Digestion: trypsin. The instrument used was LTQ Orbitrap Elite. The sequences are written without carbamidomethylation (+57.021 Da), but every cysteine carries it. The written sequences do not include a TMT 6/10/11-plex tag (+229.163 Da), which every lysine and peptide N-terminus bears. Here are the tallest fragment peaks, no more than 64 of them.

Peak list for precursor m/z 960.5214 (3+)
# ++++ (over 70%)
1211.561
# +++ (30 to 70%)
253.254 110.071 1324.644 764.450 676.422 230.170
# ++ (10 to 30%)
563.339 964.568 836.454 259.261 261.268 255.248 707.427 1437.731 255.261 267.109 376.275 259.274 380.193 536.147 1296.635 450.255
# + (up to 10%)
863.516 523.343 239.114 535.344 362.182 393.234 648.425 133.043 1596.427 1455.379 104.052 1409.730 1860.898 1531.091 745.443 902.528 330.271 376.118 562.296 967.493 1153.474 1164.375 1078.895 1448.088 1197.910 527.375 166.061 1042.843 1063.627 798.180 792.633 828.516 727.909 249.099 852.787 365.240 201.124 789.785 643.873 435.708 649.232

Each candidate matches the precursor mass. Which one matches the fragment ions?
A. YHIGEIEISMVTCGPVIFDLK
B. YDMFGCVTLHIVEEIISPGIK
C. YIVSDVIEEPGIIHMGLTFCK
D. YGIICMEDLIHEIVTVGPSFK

Choice D (YGIICMEDLIHEIVTVGPSFK).

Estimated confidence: very high, 99%
Peak labels: immonium M (104.05), immonium H (110.07), immonium C(cam) (133.04), internal VT (201.12), cleaved tag (230.17), internal HE-CO (239.11), internal HE-H2O (249.10), internal HE (267.11), internal IHE-H2O (362.18), a1 (365.24), internal MED (376.12), y1 (376.28), internal IHE (380.19), b1 (393.23), b2 (450.26), y2 (523.34), a3 (535.34), internal CMED (536.15), b3 (563.34), a4 (648.43), b4 (676.42), y4 (707.43), y5 (764.45), b5 (836.45), y6 (863.52), y7 (964.57), b6 (967.49), y8 (1063.63), b8 (1211.56), b9 (1324.64), a10 (1409.73), b10 (1437.73)